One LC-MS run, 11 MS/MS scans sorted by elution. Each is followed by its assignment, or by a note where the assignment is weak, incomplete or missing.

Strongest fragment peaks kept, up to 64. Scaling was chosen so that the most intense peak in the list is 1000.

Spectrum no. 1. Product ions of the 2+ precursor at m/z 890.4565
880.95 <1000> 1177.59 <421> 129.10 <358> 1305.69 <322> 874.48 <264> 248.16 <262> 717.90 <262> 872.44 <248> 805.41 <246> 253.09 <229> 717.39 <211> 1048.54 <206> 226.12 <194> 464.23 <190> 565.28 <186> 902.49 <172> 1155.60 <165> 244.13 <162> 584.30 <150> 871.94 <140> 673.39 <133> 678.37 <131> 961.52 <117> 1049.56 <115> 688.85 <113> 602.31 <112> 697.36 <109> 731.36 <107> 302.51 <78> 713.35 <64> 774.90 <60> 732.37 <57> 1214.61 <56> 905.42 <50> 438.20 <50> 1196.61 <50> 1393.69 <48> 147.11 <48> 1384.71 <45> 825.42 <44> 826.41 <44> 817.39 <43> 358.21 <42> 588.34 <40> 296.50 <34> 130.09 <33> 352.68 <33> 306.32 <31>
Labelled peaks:
mz,ion
129.10,y1-H2O
130.09,y1-NH3
147.11,y1
244.13,internal DK
248.16,y2
464.23,y4
565.28,y5
584.30,b5-H2O
602.31,b5
678.37,y6
713.35,b6-H2O
717.39,y13++
717.90,y13++ 13C
731.36,b6
774.90,y14++
825.42,y15++
874.48,y8
880.95,precursor-H2O++
905.42,b8
961.52,y9
1048.54,y10
1177.59,y11
1196.61,b11-H2O
1214.61,b11
1305.69,y12
1384.71,b13-H2O
Match: ETDKKESSPVLTSETK isolated at M+1
Match confidence: 0.99
Modified residues: none | Explained intensity: 68% | Residues the ladder does not order: P9-V10, S13-E14

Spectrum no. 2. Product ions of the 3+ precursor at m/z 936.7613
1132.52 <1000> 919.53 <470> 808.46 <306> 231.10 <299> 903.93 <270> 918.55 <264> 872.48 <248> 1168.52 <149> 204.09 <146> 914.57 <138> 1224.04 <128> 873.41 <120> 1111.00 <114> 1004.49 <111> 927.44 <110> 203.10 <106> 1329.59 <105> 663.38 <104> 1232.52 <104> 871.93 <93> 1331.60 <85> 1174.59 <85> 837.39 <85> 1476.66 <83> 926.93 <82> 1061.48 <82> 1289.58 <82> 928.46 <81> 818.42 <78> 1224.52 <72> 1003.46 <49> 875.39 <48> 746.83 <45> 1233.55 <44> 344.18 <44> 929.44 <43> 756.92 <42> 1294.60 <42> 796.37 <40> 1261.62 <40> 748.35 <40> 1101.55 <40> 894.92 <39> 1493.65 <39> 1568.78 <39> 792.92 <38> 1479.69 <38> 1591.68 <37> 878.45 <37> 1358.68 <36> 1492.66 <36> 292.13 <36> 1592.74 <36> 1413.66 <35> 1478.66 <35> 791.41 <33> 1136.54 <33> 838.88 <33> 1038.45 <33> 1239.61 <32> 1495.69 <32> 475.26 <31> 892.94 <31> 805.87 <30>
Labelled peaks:
mz,ion
203.10,a2
231.10,b2
344.18,b3
475.26,y4
746.83,y14++
796.37,y15++
837.39,y16-NH3++
875.39,y8
1003.46,y19++
1061.48,y10
1111.00,y21++
1168.52,y22++
1224.04,y23-NH3++
1232.52,y23++
1492.66,y14
Match: TEIQDTNGEEVVTSNESVGNNDKGDR isolated at M+1
Match confidence: 0.90
Modified residues: none | Explained intensity: 21% | Protein: F-box-like/WD repeat-containing protein TBL1XR1 (100113703, A0A7M7GEI2) | Species: Nasonia vitripennis | Residues the ladder does not order: T1-E2, T6-N7, G8-V11, T13-E16, S17-V18, G19-D22, K23-R26

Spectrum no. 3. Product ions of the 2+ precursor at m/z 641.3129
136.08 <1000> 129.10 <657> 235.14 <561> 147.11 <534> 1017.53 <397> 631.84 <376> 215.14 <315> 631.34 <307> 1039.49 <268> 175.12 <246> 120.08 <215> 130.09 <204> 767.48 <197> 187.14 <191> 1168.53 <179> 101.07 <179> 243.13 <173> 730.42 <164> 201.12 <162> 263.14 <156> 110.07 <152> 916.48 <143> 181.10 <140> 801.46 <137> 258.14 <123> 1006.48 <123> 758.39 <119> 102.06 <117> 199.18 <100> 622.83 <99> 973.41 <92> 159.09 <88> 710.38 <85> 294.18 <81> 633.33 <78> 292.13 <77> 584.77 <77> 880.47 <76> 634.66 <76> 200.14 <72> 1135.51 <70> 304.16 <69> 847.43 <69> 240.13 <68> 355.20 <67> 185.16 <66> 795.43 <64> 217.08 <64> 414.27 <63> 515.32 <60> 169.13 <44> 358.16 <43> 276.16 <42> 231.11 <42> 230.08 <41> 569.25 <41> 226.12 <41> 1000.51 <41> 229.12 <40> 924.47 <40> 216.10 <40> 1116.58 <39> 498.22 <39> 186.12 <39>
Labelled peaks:
mz,ion
102.06,imm. E
129.10,y1-H2O
130.09,y1-NH3
147.11,y1
215.14,a2
243.13,b2
258.14,y2-H2O
276.16,y2
358.16,b3
498.22,y4
569.25,y5
584.77,y10++
795.43,y7
924.47,y8
1006.48,b9
1039.49,y9
1135.51,b10
1168.53,y10
Match: IEDELIAAEEK plus a sodium ion in place of a proton (+21.982 Da), site not determined
Match confidence: 0.90

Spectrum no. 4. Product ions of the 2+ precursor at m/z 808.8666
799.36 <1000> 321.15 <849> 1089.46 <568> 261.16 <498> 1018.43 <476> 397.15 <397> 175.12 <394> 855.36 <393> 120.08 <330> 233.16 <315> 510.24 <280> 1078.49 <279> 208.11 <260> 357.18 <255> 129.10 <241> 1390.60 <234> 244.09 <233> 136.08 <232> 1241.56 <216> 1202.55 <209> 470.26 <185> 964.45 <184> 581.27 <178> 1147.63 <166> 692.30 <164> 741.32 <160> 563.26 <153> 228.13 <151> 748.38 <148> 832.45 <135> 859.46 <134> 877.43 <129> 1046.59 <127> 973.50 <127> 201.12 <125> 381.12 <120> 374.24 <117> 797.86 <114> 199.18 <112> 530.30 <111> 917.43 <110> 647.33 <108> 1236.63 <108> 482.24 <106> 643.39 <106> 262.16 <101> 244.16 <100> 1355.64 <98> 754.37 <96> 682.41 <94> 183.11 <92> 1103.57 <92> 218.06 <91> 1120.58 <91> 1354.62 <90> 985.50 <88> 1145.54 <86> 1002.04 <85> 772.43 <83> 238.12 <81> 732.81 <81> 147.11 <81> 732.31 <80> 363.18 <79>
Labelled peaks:
mz,ion
136.08,imm. Y
175.12,y1
208.11,b2-H2O
397.15,b4-NH3
510.24,b5-NH3
563.26,y4
581.27,b6-NH3
692.30,y5
799.36,precursor-H2O++
855.36,y6
1018.43,y7
1089.46,y8
1202.55,y9
1390.60,y11
Match: QPGMLAYYEIC(+57.02)DR isolated at M+1
Match confidence: 0.98
Modified residues: carbamidomethylation on C11 | Explained intensity: 39% | Protein: Chitinase (A0A7M7QHC3) | Species: Nasonia vitripennis | Residues the ladder does not order: Q1-P2, G3-M4, I10-D12

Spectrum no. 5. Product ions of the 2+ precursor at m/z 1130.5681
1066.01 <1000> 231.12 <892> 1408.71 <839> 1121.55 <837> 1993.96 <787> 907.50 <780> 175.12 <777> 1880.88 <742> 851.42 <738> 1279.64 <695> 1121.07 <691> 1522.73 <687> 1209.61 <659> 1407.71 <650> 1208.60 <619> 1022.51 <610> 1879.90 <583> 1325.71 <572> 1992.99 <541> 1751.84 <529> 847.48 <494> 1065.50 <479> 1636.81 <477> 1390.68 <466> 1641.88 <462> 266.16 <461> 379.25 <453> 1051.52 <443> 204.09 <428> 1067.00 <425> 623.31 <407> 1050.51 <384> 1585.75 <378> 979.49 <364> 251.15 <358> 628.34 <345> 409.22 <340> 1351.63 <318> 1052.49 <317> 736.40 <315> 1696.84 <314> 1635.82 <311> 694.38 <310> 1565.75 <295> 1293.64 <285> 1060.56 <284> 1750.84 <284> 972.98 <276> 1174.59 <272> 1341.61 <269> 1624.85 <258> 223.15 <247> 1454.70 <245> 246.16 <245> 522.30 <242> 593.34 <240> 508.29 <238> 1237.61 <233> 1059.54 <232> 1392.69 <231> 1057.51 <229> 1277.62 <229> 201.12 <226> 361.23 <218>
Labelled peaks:
mz,ion
175.12,y1
201.12,internal VT
223.15,internal HI-CO
246.16,y2
251.15,internal HI
266.16,b2
361.23,b3-H2O
379.25,b3
409.22,y3
508.29,b4
522.30,y4
593.34,y5
623.31,b5
694.38,y6
736.40,b6
851.42,b7
907.50,y8
979.49,b8
1022.51,y9
1050.51,b9
1051.52,b9 13C
1065.50,y18++
1208.60,y10
1209.61,y10 13C
1279.64,y11
1351.63,b11
1390.68,y12-NH3
1407.71,y12
1408.71,y12 13C
1522.73,y13
1635.82,y14
1636.81,y14 13C
1750.84,y15
1751.84,y15 13C
1879.90,y16
1992.99,y17
Match: KHIEDLDQAWDNVTALYAR isolated at M+2
Match confidence: 0.99
Modified residues: none | Explained intensity: 58% | Protein: Microtubule-actin cross-linking factor 1 (A0A7M7Q4I4) | Species: Nasonia vitripennis | Residues the ladder does not order: N12-V13

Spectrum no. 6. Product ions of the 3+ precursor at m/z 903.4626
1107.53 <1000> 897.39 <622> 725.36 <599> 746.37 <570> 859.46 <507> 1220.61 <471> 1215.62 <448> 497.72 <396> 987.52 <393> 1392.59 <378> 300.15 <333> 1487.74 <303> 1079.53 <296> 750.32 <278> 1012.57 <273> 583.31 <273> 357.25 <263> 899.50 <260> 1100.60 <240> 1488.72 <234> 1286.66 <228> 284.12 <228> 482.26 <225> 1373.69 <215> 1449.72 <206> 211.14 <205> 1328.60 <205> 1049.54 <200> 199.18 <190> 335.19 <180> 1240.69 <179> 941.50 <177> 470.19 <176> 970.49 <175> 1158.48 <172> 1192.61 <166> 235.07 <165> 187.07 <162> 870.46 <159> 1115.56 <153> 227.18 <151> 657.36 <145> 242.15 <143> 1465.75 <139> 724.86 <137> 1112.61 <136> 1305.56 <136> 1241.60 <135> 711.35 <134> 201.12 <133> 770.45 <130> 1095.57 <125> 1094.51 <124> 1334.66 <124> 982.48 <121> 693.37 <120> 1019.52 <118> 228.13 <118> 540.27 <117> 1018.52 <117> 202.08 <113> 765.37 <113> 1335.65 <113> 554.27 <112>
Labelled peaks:
mz,ion
187.07,internal AD
199.18,internal II-CO
202.08,internal NS
211.14,internal PI
227.18,internal II
228.13,internal IN
242.15,internal LQ
300.15,internal ADL
335.19,y3
482.26,y4
497.72,b7++
554.27,b8++
583.31,y5
711.35,b11++
746.37,y6
750.32,b5
859.46,y7
897.39,b6
970.49,y8-NH3
987.52,y8
1079.53,a8
1100.60,y9
1107.53,b8
1192.61,a9
1215.62,y10
1220.61,b9
1286.66,y11
1334.66,b10
1373.69,y12
1487.74,y13
Match: WYREDFPIINSADLQIYTFSTK isolated at M+1
Match confidence: 0.90
Modified residues: none | Explained intensity: 59% | Residues the ladder does not order: W1-D5, S20-K22

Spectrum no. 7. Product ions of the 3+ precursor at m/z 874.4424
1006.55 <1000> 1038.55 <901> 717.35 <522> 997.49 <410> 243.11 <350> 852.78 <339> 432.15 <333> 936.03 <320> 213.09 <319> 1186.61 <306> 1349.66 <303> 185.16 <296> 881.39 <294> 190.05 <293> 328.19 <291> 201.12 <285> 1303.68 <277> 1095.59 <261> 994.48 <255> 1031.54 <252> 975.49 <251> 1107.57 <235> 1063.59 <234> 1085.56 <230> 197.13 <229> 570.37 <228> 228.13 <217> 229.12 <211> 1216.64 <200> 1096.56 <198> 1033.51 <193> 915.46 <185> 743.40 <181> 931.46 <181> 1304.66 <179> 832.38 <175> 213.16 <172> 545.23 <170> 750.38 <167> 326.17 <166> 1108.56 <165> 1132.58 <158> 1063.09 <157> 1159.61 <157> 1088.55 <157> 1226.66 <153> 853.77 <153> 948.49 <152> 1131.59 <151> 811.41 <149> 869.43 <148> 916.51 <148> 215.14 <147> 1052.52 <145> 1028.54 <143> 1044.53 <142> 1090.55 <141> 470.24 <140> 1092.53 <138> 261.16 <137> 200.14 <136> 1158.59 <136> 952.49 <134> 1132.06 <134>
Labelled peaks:
mz,ion
201.12,a2
229.12,b2
931.46,y10-NH3
948.49,y10
1031.54,y19++
1044.53,y11-NH3
1107.57,b21++
1131.59,y21++
1186.61,y22-H2O++
Match: VEQAELC(+57.02)SILREEISAATAAAETR isolated at M+3
Match confidence: 0.35

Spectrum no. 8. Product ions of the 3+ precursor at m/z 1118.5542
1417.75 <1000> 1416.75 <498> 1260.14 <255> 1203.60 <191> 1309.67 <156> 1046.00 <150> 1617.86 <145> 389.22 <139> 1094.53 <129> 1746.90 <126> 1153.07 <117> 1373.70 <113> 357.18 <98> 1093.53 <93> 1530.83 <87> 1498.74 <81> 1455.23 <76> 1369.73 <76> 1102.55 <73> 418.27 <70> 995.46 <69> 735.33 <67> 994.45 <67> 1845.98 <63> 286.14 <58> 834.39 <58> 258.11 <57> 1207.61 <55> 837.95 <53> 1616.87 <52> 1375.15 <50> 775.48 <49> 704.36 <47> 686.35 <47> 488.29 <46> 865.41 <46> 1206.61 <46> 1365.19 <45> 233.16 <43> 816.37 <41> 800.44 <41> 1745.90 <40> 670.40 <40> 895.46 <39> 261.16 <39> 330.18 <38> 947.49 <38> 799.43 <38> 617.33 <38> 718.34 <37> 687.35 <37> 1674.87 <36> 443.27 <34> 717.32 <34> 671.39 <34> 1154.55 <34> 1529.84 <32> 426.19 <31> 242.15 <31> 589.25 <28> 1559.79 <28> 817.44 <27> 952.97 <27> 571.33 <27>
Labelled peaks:
mz,ion
242.15,internal LQ
258.11,internal GEA
286.14,b3
357.18,b4
418.27,y4
426.19,b5-H2O
589.25,b6-H2O
717.32,b7-H2O
735.33,b7
775.48,y7
800.44,y14-H2O++
834.39,b8
837.95,y15++
895.46,y16++
947.49,b9
952.97,y17++
1046.00,y19++
1093.53,y20-H2O++
1102.55,y20++
1153.07,y21++
1203.60,y22++
1260.14,y23++
1309.67,y24++
1365.19,y25-NH3++
1373.70,y25++
1455.23,y26++
1498.74,y27++
1530.83,y13
1617.86,y14
1674.87,y15
Match: VGEASYQVLTTIGEDDGSNRELQDMLLSLAK isolated at M+1
Match confidence: 0.99
Modified residues: none | Explained intensity: 43% | Protein: Talin-1 (A0A7M7H5R8) | Species: Nasonia vitripennis | Residues the ladder does not order: V1-E3, G13-E14, N19-D24, M25-L27, S28-K31

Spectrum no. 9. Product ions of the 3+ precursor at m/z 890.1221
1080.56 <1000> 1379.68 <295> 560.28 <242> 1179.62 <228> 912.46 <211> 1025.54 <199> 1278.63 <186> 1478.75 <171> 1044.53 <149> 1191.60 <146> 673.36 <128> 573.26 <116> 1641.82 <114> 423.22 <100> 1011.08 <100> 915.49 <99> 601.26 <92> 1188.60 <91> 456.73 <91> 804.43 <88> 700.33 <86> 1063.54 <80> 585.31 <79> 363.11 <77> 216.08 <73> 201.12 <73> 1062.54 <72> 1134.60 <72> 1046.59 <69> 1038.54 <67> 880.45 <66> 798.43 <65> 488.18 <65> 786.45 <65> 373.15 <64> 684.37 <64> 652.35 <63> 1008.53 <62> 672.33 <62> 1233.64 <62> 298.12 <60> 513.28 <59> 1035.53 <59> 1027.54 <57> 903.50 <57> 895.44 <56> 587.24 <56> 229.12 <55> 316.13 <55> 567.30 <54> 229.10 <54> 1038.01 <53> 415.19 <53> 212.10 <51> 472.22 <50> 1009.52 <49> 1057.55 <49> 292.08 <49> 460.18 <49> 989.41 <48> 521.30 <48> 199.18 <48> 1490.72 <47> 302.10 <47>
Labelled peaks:
mz,ion
201.12,internal VT
298.12,b3-H2O
316.13,b3
423.22,y3
472.22,b5
560.28,y4
567.30,b6-H2O
585.31,b6
673.36,y5
684.37,b7
786.45,y6
895.44,b9-NH3
912.46,b9
915.49,y7
1025.54,b10
1044.53,y8
1188.60,b11
1191.60,y9
1278.63,y10
1379.68,y11
1478.75,y12
1641.82,y13
Match: MPSVGIVNNLYVTSFEEIIHFEK isolated at M+2
Match confidence: 0.95
Modified residues: none | Explained intensity: 41% | Protein: Protein-serine/threonine kinase (100122108, A0A7M7GDV0) | Species: Nasonia vitripennis | Residues the ladder does not order: M1-S3, V4-G5, F21-K23

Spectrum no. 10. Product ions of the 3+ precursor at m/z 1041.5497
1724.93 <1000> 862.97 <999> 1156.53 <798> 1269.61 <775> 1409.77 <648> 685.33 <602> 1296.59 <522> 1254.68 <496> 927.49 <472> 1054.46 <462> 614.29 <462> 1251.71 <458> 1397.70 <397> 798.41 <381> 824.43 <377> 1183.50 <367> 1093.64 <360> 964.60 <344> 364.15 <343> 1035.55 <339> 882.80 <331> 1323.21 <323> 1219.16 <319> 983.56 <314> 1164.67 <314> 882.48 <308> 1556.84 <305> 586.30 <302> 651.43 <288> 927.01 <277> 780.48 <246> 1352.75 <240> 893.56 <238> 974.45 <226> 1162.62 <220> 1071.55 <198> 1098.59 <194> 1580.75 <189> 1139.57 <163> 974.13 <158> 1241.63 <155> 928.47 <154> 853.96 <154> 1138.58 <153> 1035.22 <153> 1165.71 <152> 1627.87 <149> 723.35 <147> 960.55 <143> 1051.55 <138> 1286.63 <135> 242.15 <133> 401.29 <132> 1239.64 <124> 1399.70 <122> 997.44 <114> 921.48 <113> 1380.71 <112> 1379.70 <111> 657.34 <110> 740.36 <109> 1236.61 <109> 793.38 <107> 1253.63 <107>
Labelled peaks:
mz,ion
364.15,b3
401.29,y3
586.30,a5
614.29,b5
651.43,y5
657.34,a6
685.33,b6
780.48,y6
798.41,b7
853.96,y16-H2O++
862.97,y16++
893.56,y7
927.01,y17++
964.60,y8
983.56,y18++
1035.22,precursor-H2O+++
1035.55,precursor-NH3+++
1093.64,y9
1156.53,b10
1162.62,y21++
1164.67,y10
1219.16,y22++
1251.71,y11
1254.68,y23++
1269.61,b11
1323.21,y24++
1352.75,y12
1379.70,b12-H2O
1397.70,b12
1409.77,y13
1556.84,y14
1627.87,y15
1724.93,y16
Match: TDFLHALENDIKPAFGTSAEALEHLLIR isolated at M+1
Match confidence: 0.99
Modified residues: none | Explained intensity: 67% | Residues the ladder does not order: T1-F3, E8-D10, H24-L25, L26-R28

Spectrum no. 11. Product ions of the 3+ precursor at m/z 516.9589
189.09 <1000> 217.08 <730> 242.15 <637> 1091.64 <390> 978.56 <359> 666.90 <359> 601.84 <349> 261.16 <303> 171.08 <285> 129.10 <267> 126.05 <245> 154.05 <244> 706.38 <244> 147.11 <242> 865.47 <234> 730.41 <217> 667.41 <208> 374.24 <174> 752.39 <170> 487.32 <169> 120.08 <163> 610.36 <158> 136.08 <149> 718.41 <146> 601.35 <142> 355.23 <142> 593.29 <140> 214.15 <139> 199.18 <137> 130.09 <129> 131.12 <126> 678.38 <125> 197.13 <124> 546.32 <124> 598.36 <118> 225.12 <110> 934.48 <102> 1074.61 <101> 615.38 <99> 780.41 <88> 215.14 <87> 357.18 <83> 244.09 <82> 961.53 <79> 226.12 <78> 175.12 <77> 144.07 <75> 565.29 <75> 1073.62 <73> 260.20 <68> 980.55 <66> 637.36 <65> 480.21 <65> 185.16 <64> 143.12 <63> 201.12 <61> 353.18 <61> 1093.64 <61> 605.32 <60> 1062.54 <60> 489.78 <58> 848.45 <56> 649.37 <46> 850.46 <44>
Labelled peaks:
mz,ion
129.10,y1-H2O
130.09,y1-NH3
147.11,y1
189.09,a2
214.15,internal IQ-CO
217.08,b2
242.15,internal IQ
261.16,y2
355.23,internal IQI
374.24,y3
487.32,y4
489.78,y8++
546.32,y9++
598.36,y5-NH3
601.35,y10-H2O++
601.84,y10-NH3++
610.36,y10++
615.38,y5
666.90,y11++
752.39,y6
848.45,y7-NH3
865.47,y7
934.48,b8
961.53,y8-NH3
978.56,y8
1062.54,b9
1073.62,y9-H2O
1074.61,y9-NH3
1091.64,y9
Match: SEIQILIDQLLNK with a sodium ion in place of a proton (+21.982 Da) (unlocalised)
Match confidence: 0.90

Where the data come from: Sample: Nasonia vitripennis. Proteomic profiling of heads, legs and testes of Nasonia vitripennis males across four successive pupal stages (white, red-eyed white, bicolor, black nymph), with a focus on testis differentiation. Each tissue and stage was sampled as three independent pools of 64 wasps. Protein cleavage by trypsin. Acquisition instrument: Q Exactive HF.